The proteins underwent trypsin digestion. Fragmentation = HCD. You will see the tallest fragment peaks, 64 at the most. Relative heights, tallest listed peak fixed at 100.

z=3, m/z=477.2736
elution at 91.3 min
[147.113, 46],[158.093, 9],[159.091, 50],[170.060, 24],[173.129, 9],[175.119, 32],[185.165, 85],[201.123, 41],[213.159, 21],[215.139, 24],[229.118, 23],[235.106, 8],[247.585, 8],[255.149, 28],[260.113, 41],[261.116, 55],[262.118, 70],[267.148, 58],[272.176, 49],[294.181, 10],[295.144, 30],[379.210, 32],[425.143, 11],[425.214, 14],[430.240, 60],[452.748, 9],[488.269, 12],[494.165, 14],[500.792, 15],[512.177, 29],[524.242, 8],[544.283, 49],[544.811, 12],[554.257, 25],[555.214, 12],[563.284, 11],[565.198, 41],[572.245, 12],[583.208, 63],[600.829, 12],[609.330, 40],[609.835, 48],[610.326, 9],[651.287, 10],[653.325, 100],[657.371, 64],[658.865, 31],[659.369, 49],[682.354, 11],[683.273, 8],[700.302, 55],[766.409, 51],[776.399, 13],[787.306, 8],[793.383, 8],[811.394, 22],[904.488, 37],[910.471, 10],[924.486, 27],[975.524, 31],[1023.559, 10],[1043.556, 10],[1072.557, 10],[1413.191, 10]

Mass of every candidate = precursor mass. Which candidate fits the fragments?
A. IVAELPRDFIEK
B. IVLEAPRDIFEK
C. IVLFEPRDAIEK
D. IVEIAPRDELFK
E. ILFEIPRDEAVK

The answer is D.

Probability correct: 99%
Annotated peaks: 147.113: y(1); 294.181: y(2); 904.488: y(7); 452.748: y(7)++; 975.524: y(8); 488.269: y(8)++; 544.811: y(9)++; 609.330: y(10)++; 658.865: y(11)++; 213.159: b(2); 185.165: a(2); 609.835: y(10)++ M+1; 659.369: y(11)++ M+1